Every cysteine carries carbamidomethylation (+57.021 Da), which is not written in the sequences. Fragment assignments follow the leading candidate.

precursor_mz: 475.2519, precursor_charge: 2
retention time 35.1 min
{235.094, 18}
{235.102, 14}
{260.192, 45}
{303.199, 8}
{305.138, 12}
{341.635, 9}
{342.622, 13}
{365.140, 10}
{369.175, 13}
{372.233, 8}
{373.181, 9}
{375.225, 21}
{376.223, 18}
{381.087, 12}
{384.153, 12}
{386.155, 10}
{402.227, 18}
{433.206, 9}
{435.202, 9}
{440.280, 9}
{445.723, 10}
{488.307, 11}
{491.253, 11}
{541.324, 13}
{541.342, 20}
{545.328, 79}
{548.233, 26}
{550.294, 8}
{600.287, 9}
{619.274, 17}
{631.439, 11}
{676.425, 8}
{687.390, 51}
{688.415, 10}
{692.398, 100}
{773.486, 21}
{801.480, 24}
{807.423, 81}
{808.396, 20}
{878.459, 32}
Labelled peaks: 375.225 (y3), 488.307 (y4), 545.328 (y5), 692.398 (y6), 807.423 (y7), 878.459 (y8), 433.206 (int DFGL)
What it could be:
* AADFGLDLK - 0.99
Monoisotopic mass: 948.4916 Da | Precursor mass error: -2.5 ppm | Protein match: Bifunctional purine biosynthesis protein PurH (purH, Q9ABY4) | Organism: Caulobacter vibrioides | Measured neutral mass: 948.489 Da | Residues the ladder does not order: D7-K9

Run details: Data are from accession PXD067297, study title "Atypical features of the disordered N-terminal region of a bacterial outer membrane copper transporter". Sample from Caulobacter vibrioides NA1000. The sample: strain: NA1000; medium: PYE. Digestion protease: trypsin. The spectra were recorded on timsTOF Pro.